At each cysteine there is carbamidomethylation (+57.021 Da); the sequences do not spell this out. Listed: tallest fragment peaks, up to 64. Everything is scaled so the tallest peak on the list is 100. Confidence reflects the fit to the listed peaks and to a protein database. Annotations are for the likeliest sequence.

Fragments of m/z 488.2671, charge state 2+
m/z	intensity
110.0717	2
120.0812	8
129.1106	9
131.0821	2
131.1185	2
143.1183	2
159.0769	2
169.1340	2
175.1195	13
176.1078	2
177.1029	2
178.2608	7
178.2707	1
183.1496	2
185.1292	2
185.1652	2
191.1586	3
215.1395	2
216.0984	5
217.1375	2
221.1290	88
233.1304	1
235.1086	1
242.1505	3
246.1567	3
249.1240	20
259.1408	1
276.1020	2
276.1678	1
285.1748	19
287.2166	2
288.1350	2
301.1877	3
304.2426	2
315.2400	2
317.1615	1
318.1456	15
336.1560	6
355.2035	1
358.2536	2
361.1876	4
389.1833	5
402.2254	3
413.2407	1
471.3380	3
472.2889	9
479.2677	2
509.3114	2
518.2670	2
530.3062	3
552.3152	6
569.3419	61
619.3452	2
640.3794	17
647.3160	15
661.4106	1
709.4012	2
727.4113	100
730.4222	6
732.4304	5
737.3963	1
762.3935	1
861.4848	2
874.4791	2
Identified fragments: y1 +R = 175.12, y2 +T = 276.17, y4 +PV = 472.29, y5 +P = 569.34, y5^2+ = 285.17, y6 +A = 640.38, y7 +S = 727.41, y8 +F = 874.48, b2 +TF = 249.12, b3 +S = 336.16, y2-NH3 = 259.14, y5-NH3 = 552.32, y7-H2O = 709.40, y7-H2O^2+ = 355.20, b3-H2O = 318.15, b4-H2O = 389.18, a2 = 221.13, precursor-H2O^2+ = 479.27, internal-SA-CO = 131.08, internal-SA = 159.08, internal-FS = 235.11, imm(F) = 120.08
Possible peptides:
1. TFSAPPVTR, probability 99%
Molecular formula: C44H70N12O13 | Theoretical neutral mass: 974.5185 Da | Error: +1.1 ppm | Bond coverage: 7 of 8 | From protein: Hypothetical conserved protein (RHE_PB00141, Q2K269) | Protein positions: 47-55 | Species: Rhizobium etli | Neutral mass: 974.520 Da | Stretches of unproven order: P6-V7

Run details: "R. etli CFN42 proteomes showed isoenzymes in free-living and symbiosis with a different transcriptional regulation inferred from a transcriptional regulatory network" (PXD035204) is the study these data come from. Taxonomy: Rhizobium etli CFN 42. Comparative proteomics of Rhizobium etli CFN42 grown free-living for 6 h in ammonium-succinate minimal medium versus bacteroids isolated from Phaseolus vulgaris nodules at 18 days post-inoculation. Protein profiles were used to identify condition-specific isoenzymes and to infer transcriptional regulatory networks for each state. The peptides come from proteins digested with trypsin. Instrument and fragmentation method: LTQ, HCD.